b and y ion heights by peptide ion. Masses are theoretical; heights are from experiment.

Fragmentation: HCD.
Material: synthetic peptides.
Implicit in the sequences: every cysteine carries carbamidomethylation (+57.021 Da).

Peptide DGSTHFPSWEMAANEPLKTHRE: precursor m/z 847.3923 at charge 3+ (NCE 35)
148.0604 : 11 y1; 173.0557 : 4 b2; 260.0877 : 4 b3; 304.1616 : 13 y2; 392.2272 : 5 y6++; 440.7536 : 23 y7++
441.2205 : 20 y3; 498.1943 : 44 b5; 508.2170 : 8 b9++; 542.2681 : 47 y4; 562.2964 : 3 y9++; 572.7383 : 12 b10++
597.8149 : 5 y10++; 633.3335 : 4 y11++; 638.2586 : 4 b11++; 645.2627 : 55 b6; 670.3631 : 27 y5; 698.8537 : 5 y12++
763.3750 : 5 y13++; 783.4471 : 16 y6; 829.3475 : 15 b8; 880.4999 : 100 y7; 899.9307 : 5 y15++; 948.4571 : 20 y16++
1009.5425 : 14 y8; 1015.4268 : 11 b9; 1021.9913 : 5 y17++; 1123.5854 : 24 y9; 1144.4694 : 26 b10; 1194.6226 : 22 y10
1265.6597 : 9 y11; 1396.7002 : 7 y12

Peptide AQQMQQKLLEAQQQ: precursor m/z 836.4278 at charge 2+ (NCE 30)
147.0764 : 66 y1; 200.1030 : 87 b2; 275.1350 : 79 y2; 328.1616 : 100 b3; 403.1936 : 17 y3; 459.2020 : 23 b4
474.2307 : 17 y4; 478.7527 : 7 b8++; 535.2948 : 6 b9++; 587.2606 : 20 b5; 599.8161 : 17 b10++; 603.2733 : 10 y5
635.3347 : 11 b11++; 699.3639 : 6 b12++; 715.3192 : 25 b6; 829.4414 : 3 y7; 843.4141 : 10 b7; 956.4982 : 41 b8
1069.5823 : 45 b9; 1085.5950 : 14 y9; 1198.6249 : 42 b10; 1213.6536 : 13 y10; 1269.6620 : 20 b11; 1344.6940 : 11 y11
1397.7206 : 18 b12; 1472.7526 : 4 y12; 1525.7792 : 3 b13

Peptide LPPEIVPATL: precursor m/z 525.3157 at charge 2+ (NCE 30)
132.1019 : 66 y1; 211.1441 : 37 b2; 233.1496 : 83 y2; 304.1867 : 4 y3; 401.2395 : 58 y4; 437.2395 : 45 b4
500.3079 : 6 y5; 550.3235 : 24 b5; 649.3920 : 100 b6; 746.4447 : 5 b7; 817.4818 : 62 b8; 918.5295 : 21 b9

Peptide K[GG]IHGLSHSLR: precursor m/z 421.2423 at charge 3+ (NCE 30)
175.1190 : 11 y1; 256.6506 : 13 y4++; 275.6584 : 1 b4++; 288.2030 : 4 y2; 300.1666 : 10 y5++; 356.2292 : 1 b2
356.7086 : 2 y6++; 375.2350 : 33 y3; 385.2194 : 18 y7++; 444.2459 : 1 b7++; 453.7488 : 100 y8++; 487.7620 : 2 b8++
493.2881 : 3 b3; 510.2909 : 12 y9++; 512.2939 : 12 y4; 599.3260 : 18 y5; 663.3937 : 1 b5; 712.4100 : 8 y6
750.4257 : 2 b6; 769.4315 : 32 y7; 906.4904 : 8 y8; 1019.5745 : 2 y9

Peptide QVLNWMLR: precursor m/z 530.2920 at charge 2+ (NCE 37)
175.1190 : 35 y1; 228.1343 : 24 b2; 288.2030 : 17 y2; 341.2183 : 2 b3; 419.2435 : 28 y3; 605.3228 : 40 y4
719.3657 : 64 y5; 832.4498 : 100 y6; 931.5182 : 10 y7